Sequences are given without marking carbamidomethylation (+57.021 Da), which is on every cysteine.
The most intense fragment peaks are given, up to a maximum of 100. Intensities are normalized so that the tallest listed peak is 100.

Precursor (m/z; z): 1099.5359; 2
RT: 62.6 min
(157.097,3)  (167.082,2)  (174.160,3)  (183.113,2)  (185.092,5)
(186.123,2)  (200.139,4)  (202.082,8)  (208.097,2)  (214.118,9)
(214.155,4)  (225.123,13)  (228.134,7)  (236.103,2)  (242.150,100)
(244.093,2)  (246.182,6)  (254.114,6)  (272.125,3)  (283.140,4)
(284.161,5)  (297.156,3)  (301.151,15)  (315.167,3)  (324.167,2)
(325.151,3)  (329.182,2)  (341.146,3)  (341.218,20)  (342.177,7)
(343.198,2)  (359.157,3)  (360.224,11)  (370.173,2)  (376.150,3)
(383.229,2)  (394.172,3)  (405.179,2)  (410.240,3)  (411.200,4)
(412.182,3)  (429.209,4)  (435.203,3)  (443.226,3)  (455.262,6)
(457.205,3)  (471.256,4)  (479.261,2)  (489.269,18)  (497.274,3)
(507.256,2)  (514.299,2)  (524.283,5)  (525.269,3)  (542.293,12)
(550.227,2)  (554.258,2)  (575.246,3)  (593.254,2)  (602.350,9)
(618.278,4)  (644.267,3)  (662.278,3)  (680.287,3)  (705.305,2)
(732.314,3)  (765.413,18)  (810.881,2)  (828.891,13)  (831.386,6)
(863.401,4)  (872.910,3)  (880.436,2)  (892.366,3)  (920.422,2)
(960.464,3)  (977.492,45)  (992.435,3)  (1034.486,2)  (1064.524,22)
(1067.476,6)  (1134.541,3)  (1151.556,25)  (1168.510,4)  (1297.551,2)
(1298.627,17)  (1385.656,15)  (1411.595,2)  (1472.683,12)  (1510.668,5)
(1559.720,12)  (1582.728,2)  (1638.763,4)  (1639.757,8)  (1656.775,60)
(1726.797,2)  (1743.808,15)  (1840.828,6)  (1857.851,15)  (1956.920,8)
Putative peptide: IQVNSPSSSFSSPDYIENVK
Assignment confidence: very high
Mods: none | Formula: C96H148N24O35 | Calculated monoisotopic mass: 2197.0539 Da | Cleavages seen: 17 of 19 | Residues whose order the peaks leave open: I1-Q2, V19-K20
Ion assignments: [(157.097, "int SP-CO"), (167.082, "int SP-H2O"), (185.092, "int SP"), (186.123, "int VN-CO"), (200.139, "int QV-CO"), (202.082, "int NS"), (214.118, "int VN"), (214.155, "a2+"), (225.123, "b2-NH3+"), (228.134, "int QV"), (242.150, "b2+"), (244.093, "int EN"), (246.182, "y2+"), (254.114, "int SPS-H2O"), (272.125, "int SPS"), (283.140, "int VNS-H2O"), (301.151, "int VNS"), (341.218, "b3+"), (342.177, "int QVN"), (343.198, "y3-NH3+"), (359.157, "int SPSS"), (360.224, "y3+"), (376.150, "int PDY"), (429.209, "int QVNS"), (455.262, "b4+"), (471.256, "y4-H2O+"), (489.269, "y4+"), (514.299, "a5+"), (524.283, "b5-H2O+"), (525.269, "b5-NH3+"), (542.293, "b5+"), (593.254, "int PSSSFS"), (602.350, "y5+"), (618.278, "int PDYIE"), (732.314, "int PDYIEN"), (765.413, "y6+"), (828.891, "y15++"), (880.436, "y7+"), (920.422, "y17-H2O++"), (960.464, "y8-NH3+"), (977.492, "y8+"), (1034.486, "y19-NH3++"), (1064.524, "y9+"), (1134.541, "b11+"), (1151.556, "y10+"), (1298.627, "y11+"), (1385.656, "y12+"), (1472.683, "y13+"), (1559.720, "y14+"), (1638.763, "y15-H2O+"), (1639.757, "y15-NH3+"), (1656.775, "y15+"), (1743.808, "y16+"), (1840.828, "y17-NH3+"), (1857.851, "y17+"), (1956.920, "y18+")]

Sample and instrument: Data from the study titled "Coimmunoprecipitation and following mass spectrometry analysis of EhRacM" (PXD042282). The analysed material came from Entamoeba histolytica HM-1:IMSS. Sample conditions: strain: HM-1:IMSS; material: trophozoites; genotype: HA-EhRacM overexpression; treatment: DSP crosslinking; medium: BIS medium; extract: anti-HA co-immunoprecipitation eluate. enzyme=trypsin. These spectra were measured on Orbitrap Fusion Lumos.